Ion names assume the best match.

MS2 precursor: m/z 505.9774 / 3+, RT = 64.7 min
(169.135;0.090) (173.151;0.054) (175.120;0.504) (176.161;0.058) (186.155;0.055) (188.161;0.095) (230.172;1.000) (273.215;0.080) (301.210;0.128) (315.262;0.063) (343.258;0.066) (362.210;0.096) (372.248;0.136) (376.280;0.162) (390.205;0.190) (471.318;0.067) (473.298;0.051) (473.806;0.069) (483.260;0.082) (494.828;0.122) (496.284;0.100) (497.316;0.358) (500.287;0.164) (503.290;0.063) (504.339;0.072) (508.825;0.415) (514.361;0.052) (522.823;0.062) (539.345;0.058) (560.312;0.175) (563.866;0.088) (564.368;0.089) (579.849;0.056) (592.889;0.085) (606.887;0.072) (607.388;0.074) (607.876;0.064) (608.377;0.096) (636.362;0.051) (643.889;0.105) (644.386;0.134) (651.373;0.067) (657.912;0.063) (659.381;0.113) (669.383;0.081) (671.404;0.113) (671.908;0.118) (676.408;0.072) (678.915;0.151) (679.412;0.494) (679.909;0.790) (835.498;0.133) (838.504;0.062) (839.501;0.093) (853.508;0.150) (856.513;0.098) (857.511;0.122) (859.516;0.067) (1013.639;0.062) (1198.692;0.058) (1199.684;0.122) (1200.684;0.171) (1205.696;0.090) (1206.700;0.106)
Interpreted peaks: [(175.12, "y1 +R"), (500.29, "y4 +PVE"), (1013.64, "y7 +GVK(+229.16)"), (563.87, "y8^2+ +I"), (390.21, "b1 +(+229.16)-C(+57.02)"), (503.29, "b2 +I"), (560.31, "b3 +G"), (659.38, "b4 +V"), (508.83, "b5^2+ +K(+229.16)"), (606.89, "b7^2+ +PV"), (671.40, "b8^2+ +E"), (483.26, "y4-17"), (362.21, "a1"), (514.36, "int(GVK(+229.16))"), (230.17, "cleaved tag"), (564.37, "y8^2+ iso1"), (607.39, "b7^2+ iso1"), (671.91, "b8^2+ iso1")]
Proposed peptide: (+229.16)-C(+57.02)IGVK(+229.16)PVER (secure, 99%)
Modified residues: a TMT 6/10/11-plex tag on the N-terminus, carbamidomethylation on C1 and a TMT 6/10/11-plex tag on K5
Molecular formula: C61[13C]8H120N16[15N]2O17S
Theoretical neutral mass: 1514.9009 Da
From protein: 2-hydroxyglutaryl-CoA dehydratase D-component (Dhaf_3912, B8FSD9)
Residues: 274-282
Protein's organism: Desulfitobacterium hafniense
Measured neutral mass: 1514.910 Da

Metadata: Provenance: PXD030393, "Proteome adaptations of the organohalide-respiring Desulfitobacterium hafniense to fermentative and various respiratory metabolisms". Biological source: Desulfitobacterium hafniense DCB-2. Conditions of this sample: strain: DCB-2; material: cells; extract: OFF-Gel peptide fraction; fraction: 12. Digestion: trypsin. Instrument = Orbitrap Fusion Lumos; fragmentation = HCD.